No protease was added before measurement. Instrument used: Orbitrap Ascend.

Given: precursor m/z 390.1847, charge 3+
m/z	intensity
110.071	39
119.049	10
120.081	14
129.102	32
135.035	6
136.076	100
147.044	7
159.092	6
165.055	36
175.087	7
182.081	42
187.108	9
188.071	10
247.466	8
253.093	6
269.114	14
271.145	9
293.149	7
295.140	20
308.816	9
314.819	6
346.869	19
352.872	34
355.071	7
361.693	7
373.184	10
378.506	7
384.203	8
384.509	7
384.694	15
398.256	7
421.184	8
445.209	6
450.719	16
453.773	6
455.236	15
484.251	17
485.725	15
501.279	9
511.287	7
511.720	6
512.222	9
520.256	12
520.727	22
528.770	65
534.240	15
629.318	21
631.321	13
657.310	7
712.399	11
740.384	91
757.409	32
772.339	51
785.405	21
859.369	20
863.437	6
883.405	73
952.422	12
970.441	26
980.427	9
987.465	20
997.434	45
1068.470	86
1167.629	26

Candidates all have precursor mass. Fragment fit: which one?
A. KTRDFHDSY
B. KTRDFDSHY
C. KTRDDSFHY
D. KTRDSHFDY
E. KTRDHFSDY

Option A.

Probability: 99%
Labelled peaks: imm(Y) = 136.076, b7-NH3 = 883.405, y1 = 182.081, imm(H) = 110.071, a6 = 757.409, b8-NH3 = 970.441, y8^2+ = 520.727, b6 = 785.405, b8 = 987.465, b4-NH3 = 484.251, b7^2+ = 450.719, b6-NH3^2+ = 384.694, b8-NH3^2+ = 485.725, imm(F) = 120.081, y2 = 269.114, b5-NH3 = 631.321, internal TRDF = 520.256, internal TRD = 373.184, b4 = 501.279, b6-H2O^2+ = 384.203, parent-NH3^3+ = 384.509, y8-H2O^2+ = 511.720